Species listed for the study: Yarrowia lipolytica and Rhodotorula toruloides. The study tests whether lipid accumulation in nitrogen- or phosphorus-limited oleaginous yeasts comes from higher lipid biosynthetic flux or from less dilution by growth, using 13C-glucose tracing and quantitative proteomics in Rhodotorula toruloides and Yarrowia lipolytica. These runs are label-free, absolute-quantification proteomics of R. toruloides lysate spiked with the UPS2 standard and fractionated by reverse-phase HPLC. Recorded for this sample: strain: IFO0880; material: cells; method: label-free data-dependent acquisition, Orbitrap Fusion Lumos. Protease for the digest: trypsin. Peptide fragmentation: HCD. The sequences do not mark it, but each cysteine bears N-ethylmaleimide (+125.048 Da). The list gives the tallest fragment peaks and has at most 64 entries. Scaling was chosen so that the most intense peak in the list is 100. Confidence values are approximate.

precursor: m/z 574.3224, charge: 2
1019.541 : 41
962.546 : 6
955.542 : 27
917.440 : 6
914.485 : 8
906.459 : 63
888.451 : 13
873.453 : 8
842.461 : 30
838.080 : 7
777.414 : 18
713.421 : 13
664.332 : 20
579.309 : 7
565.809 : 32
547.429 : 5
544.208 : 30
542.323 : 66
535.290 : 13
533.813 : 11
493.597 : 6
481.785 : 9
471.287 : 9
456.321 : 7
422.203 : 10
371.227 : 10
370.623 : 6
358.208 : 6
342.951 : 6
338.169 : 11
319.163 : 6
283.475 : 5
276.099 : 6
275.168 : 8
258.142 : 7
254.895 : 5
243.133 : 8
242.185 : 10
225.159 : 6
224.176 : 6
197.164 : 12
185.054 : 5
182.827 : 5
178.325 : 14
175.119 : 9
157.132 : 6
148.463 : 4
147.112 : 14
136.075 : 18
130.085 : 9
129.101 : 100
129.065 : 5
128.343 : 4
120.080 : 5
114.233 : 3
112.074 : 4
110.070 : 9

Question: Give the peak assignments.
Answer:
y1+ +K: 147.112
y2+ +Q: 275.168
y3+ +M[+15.9949]: 422.203
y4+ +L: 535.290
y5+ +E: 664.332
y6+ +L: 777.414
y7+ +E: 906.459
y8+ +L: 1019.541
b2+ +KL: 242.185
b3+ +E: 371.227
y1-H2O+: 129.101
y1-NH3+: 130.085
y2-NH3+: 258.142
y3-CH4SO+: 358.208
y4-CH4SO+: 471.287
y6-CH4SO+: 713.421
y7-CH4SO+: 842.461
y7-H2O+: 888.451
y8-CH4SO+: 955.542
b2-H2O+: 224.176
b2-NH3+: 225.159
precursor-CH4SO++: 542.323
precursor-NH3++: 565.809

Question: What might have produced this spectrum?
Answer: KLELELM[+15.9949]QK (0.99)

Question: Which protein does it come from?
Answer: Tropomyosin (AAT19DRAFT_8733, A0A2T0AI24, Rhodotorula toruloides), residues 31 to 39 (not unique: other genes encoding it, 2).

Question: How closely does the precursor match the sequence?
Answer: Calc. m/z 574.3232, error -1.4 ppm.

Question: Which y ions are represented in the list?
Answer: y1, y2, y3, y4, y5, y6, y7 and y8.